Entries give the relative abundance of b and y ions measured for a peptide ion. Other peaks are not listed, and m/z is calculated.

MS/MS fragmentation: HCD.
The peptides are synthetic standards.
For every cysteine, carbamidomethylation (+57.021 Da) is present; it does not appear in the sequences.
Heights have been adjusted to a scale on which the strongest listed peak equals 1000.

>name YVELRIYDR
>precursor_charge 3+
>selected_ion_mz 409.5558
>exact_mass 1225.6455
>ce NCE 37
   mass/charge             RA     Annotation
============================================
        175.12           1000             y1
        418.24            770           y6++
        532.30            520           y8++
        482.76            490           y7++
        566.29            420             y4
        453.21            310             y3
        661.37            160             b5
        290.15            100             y2
        361.70             80           y5++
        263.14             30             b2
        392.18             30             b3
        774.45             20             b6

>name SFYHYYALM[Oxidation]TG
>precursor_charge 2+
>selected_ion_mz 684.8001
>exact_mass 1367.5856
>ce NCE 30
   mass/charge             RA     Annotation
============================================
        932.39           1000             b7
       1045.48            740             b8
        177.09            640             y2
        698.29            480             b5
        861.36            370             b6
        535.23            270             b4
        324.12            260             y3
       1192.51            160             b9
        235.11             90             b2
        523.24             90           b8++
        466.70             50           b7++
        398.17             40             b3
        437.21             40             y4
        671.31             40             y6
        834.37             40             y7
        508.24             30             y5
        596.76             30           b9++
       1134.49             30             y9
        431.18             20           b6++

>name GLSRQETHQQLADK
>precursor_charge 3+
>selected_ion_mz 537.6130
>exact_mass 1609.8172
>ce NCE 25
   mass/charge             RA     Annotation
============================================
        732.86           1000          b13++
        470.75            630           y8++
        671.35            410             b6
        675.35            300          b12++
        455.23            290           b8++
        147.11            250             y1
        702.38            250             y6
        583.29            240          b10++
        519.26            210           b9++
        639.83            180          b11++
        720.86            160          y12++
        420.22            150           y7++
        262.14            140             y2
        574.32            140             y5
        772.39            110             b7
        909.45             80             b8
        839.44             60             y7
        333.18             30             y3
        351.69             20           y6++
        386.70             20           b7++
        446.26             10             y4

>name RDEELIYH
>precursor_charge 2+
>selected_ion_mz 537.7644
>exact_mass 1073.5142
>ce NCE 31
   mass/charge             RA     Annotation
============================================
        156.08           1000             y1
        919.45            490             b7
        756.39            460             b6
        319.14            410             y2
        643.30            200             b5
        530.22             80             b4
        432.22             30             y3
        272.14             20             b2
        401.18             20             b3
        545.31             10             y4

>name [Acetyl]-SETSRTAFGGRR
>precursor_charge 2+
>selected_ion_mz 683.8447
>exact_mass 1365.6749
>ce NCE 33
   mass/charge             RA     Annotation
============================================
        175.12           1000             y1
        596.79            170          b11++
       1192.57            170            b11
        554.80            100          y10++
        603.27             40             b5
        360.14             30             b3
       1036.47             30            b10
        130.05             20             b1
        764.42             20             y7
        775.36             20             b7
        922.43             20             b8
        259.09             10             b2
        331.22             10             y2
        979.45             10             b9

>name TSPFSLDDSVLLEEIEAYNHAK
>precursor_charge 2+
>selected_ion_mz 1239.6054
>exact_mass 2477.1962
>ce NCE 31
   mass/charge             RA     Annotation
============================================
       1429.73           1000            y12
       1203.56            730            y10
       1316.65            710            y11
        703.35            550             y6
        469.25            490             y4
        632.32            440             y5
       1074.52            440             y9
        832.39            420             y7
       1145.57            410          y20++
        945.48            360             y8
       1528.80            350            y13
       1615.83            350            y14
        355.21            320             y3
       1845.89            260            y16
       1846.90            250            b17
       1730.86            180            y15
        633.32            120             b6
        433.21            110             b4
        520.24            110             b5
        950.41            110             b9
        863.38            100             b8
       1049.48            100            b10
       1162.56            100            b11
       1023.50             90          y18++
        218.15             80             y2
       1166.55             80          b21++

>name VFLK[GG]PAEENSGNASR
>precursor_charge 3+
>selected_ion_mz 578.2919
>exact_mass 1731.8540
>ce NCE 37
   mass/charge             RA     Annotation
============================================
       1131.50           1000            y11
        591.28            350             y6
        247.14            320             b2
        504.25            310             y5
        705.33            290             y7
        834.37            240             y8
       1034.45            220            y10
        175.12            200             y1
        963.41            180             y9
        687.32            130          y12++
        566.25            100          y11++
        447.23             90             y4
        333.19             60             y3
        262.15             50             y2

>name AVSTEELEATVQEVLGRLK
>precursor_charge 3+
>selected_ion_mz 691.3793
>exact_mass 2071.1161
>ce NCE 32
   mass/charge             RA     Annotation
============================================
        951.51           1000          y17++
        171.11            490             b2
        942.57            440             y8
        857.47            350          y15++
        792.95            340          y14++
        473.32            300             y4
        728.43            300          y13++
        586.40            290             y5
       1142.69            290            y10
       1213.73            290            y11
        814.51            260             y7
       1342.77            250            y12
        671.89            240          y12++
       1041.64            230             y9
        685.47            210             y6
        908.00            210          y16++
        607.37            170          y11++
       1455.85             90            y13
        258.14             80             b3
        571.85             50          y10++
        147.11             40             y1
        260.20             40             y2
        416.30             40             y3
        471.79             30           y8++
        521.32             30           y9++
       1584.90             30            y14
       1001.05             20          y18++
        343.24             10           y6++

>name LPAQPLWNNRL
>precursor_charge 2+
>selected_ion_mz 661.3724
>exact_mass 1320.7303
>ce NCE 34
   mass/charge             RA     Annotation
============================================
        912.51           1000             y7
        211.14            200             b2
       1111.60            180             y9
        702.37            150             y5
        410.24            140             b4
        282.18            130             b3
        516.29            100             y4
       1040.56             80             y8
        456.76             70           y7++
        604.83             70          y10++
        815.45             70             y6
       1208.65             40            y10
        402.25             30             y3
        507.29             20             b5
        288.20             10             y2

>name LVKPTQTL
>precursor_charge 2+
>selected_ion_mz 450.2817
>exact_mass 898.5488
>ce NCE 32
   mass/charge             RA     Annotation
============================================
        687.40           1000             y6
        233.15            590             y2
        132.10            500             y1
        213.16            420             b2
        559.31            320             y5
        667.41            280             b6
        786.47            240             y7
        768.46            160             b7
        334.21             70           b6++
        361.21             50             y3
        384.73             40           b7++
        462.26             30             y4

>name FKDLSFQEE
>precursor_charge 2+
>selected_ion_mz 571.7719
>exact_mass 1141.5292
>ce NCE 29
   mass/charge             RA     Annotation
============================================
        148.06           1000             y1
        866.44            820             b7
        995.48            550             b8
        504.28            490             b4
        738.38            460             b6
        277.10            390             y2
        591.31            390             b5
        276.17            330             b2
        405.16            320             y3
        391.20            240             b3
        433.72            210           b7++
        498.24            150           y8++
        552.23            140             y4
        639.26            100             y5
        369.69             30           b6++

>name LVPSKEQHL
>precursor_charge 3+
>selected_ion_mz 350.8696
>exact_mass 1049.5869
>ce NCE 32
   mass/charge             RA     Annotation
============================================
        269.16           1000             y2
        741.39            960             y6
        654.36            370             y5
        419.72            340           y7++
        371.20            310           y6++
        526.26            290             y4
        132.10            280             y1
        213.16            200             b2
        397.22            200             y3

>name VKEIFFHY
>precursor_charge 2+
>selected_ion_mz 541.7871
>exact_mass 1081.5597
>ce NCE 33
   mass/charge             RA     Annotation
============================================
        319.14           1000             y2
        855.40            840             y6
        492.25            510           y7++
        613.28            340             y4
        726.36            340             y5
        182.08            330             y1
        466.21            290             y3
        228.17            240             b2
        357.21            180             b3
        983.50            130             y7
        764.43             80             b6
        451.25             40           b7++
        470.30             30             b4
        617.37             20             b5